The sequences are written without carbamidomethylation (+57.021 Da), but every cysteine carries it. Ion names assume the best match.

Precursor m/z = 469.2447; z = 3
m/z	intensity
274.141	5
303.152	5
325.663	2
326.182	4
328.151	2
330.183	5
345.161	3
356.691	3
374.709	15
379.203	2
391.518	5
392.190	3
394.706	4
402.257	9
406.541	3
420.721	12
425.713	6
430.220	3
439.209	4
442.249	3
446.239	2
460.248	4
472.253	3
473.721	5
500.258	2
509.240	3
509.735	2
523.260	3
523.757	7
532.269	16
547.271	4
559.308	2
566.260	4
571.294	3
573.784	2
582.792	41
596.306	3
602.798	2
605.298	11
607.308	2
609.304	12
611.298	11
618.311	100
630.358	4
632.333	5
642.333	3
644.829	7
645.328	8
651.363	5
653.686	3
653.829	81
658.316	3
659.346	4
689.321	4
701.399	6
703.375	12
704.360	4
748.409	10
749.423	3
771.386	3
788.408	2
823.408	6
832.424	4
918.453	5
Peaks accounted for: 402.257 -> y3 +ARR, 330.183 -> y6²⁺ +AAD, 788.408 -> y7 +E, 394.706 -> y7²⁺, 532.269 -> y9²⁺ +QF, 582.792 -> y10²⁺ +T, 618.311 -> y11²⁺ +A, 653.829 -> y12²⁺ +A, 500.258 -> y4-NH3, 571.294 -> y5-NH3, 642.333 -> y6-NH3, 918.453 -> y8-NH3, 523.260 -> y9-H2O²⁺, 523.757 -> y9-NH3²⁺, 573.784 -> y10-H2O²⁺, 609.304 -> y11-H2O²⁺, 644.829 -> y12-H2O²⁺, 607.308 -> b12-H2O²⁺, 645.328 -> y12-H2O²⁺ iso1
Rank 1: VAATQFEAADARR
Chance of being right: 99%
Modifications: none
Intensity explained: 59%
Cleavages seen: 7 of 12
Observed mass: 1404.712 Da
Order not shown by the fragments: Q5-F6, A8-D10, A11-R13

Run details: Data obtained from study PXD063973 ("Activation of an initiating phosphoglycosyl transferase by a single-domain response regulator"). Organism: Myxococcus xanthus DK 1622. Sample details: strain: DK1622 background; material: cells. For digestion, trypsin was used. MS/MS on Orbitrap Exploris 480, fragmentation by HCD.